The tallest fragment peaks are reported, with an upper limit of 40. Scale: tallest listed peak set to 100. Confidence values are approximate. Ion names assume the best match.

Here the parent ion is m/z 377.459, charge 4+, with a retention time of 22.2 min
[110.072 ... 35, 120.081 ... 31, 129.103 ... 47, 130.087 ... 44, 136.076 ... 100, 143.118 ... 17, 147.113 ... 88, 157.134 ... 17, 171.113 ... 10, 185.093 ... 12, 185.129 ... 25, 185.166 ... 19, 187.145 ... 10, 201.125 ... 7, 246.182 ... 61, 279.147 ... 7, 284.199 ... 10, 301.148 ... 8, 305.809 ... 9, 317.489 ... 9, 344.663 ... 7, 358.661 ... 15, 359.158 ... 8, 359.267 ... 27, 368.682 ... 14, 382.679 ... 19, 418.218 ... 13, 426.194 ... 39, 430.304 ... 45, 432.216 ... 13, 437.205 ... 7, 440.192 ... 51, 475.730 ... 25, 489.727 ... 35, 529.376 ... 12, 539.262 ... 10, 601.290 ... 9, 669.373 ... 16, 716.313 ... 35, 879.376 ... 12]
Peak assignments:
147.11	y1
246.18	y2
359.27	y3
430.30	y4
529.38	y5
716.31	b6
358.66	b6(2+)
879.38	b7
440.19	b7(2+)
489.73	b8(2+)
539.26	b9(2+)
129.10	y1-H2O
130.09	y1-NH3
185.09	a2
143.12	internal VA-CO
157.13	internal AL-CO
171.11	internal VA
185.13	internal AL
284.20	internal VAL
601.29	internal PQTHH
110.07	H immonium
136.08	Y immonium
Peptide call: DPQTHHYVVALVK
Confidence: 99%
Monoisotopic mass: 1505.7991 Da; Share of listed intensity explained: 73%; Backbone bonds with an ion: 7 of 12; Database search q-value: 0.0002

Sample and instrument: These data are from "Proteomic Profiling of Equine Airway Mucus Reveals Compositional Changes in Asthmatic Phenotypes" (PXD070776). The sample was taken from Equus caballus. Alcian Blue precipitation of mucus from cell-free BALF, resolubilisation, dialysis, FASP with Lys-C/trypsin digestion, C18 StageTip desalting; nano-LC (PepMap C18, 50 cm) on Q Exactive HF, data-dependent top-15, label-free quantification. Recorded for this sample: material: airway mucus from bronchoalveolar lavage fluid; extract: Alcian Blue precipitated mucus pellet, FASP tryptic digest. Digestion was done with trypsin. Fragmentation: HCD; instrument: Q Exactive HF.